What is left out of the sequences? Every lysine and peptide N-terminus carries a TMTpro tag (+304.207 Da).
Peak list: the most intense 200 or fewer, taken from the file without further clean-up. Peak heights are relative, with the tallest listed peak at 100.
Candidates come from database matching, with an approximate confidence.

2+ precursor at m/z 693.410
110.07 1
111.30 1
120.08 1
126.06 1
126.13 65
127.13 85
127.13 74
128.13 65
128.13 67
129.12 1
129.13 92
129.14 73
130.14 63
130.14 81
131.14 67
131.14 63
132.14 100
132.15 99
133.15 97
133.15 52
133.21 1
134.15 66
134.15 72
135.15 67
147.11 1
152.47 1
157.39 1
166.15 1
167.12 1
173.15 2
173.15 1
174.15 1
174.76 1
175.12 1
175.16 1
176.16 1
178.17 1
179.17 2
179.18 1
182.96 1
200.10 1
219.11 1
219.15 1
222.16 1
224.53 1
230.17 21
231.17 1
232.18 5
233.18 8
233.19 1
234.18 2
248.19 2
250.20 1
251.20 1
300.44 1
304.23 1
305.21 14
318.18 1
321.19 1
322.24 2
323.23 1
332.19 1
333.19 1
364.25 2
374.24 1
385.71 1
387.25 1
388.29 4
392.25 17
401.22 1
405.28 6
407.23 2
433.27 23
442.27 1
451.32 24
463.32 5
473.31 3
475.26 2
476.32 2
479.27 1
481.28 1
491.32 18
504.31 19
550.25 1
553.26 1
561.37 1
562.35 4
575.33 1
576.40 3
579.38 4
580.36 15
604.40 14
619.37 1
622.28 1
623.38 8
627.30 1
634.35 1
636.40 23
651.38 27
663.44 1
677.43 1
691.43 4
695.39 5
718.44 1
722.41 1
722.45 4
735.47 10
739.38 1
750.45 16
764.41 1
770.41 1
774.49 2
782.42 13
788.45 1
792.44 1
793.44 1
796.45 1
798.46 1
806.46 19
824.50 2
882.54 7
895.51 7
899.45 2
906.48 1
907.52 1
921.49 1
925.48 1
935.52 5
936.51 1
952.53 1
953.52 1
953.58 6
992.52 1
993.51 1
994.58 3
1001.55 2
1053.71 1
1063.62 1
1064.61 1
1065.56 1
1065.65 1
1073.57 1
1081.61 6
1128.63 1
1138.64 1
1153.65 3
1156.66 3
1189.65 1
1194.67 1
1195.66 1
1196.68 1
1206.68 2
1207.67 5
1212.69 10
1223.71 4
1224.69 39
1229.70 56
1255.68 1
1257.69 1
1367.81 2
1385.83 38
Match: SVISDEK
Conf.: 99%
Elemental formula: C48[13C]14H106N10[15N]4O20 | Cleavages seen: 6 of 6 | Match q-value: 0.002 | Residues the ladder does not order: none
Marked peaks:
126.13	reporter ion
127.13	reporter ion
127.13	reporter ion
128.13	reporter ion
128.13	reporter ion
129.12	reporter ion
129.13	reporter ion
129.14	reporter ion
130.14	reporter ion
130.14	reporter ion
131.14	reporter ion
131.14	reporter ion
132.14	reporter ion
132.15	reporter ion
133.15	reporter ion
133.15	reporter ion
134.15	reporter ion
134.15	reporter ion
135.15	reporter ion
305.21	cleaved tag
364.25	a1+
392.25	b1+
451.32	y1+
463.32	a2+
473.31	b2-H2O+
491.32	b2+
562.35	y2-H2O+
576.40	a3+
580.36	y2+
604.40	b3+
663.44	a4+
691.43	b4+
695.39	y3+
764.41	y4-H2O+
782.42	y4+
788.45	b5-H2O+
806.46	b5+
895.51	y5+
994.58	y6+

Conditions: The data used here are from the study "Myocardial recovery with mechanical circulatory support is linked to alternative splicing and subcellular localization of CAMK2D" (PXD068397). Material from Homo sapiens was analysed. Peptides were produced with trypsin as the protease. MS/MS acquired on Q Exactive HF-X. The software merged each recognised isotope cluster into one peak at charge 1.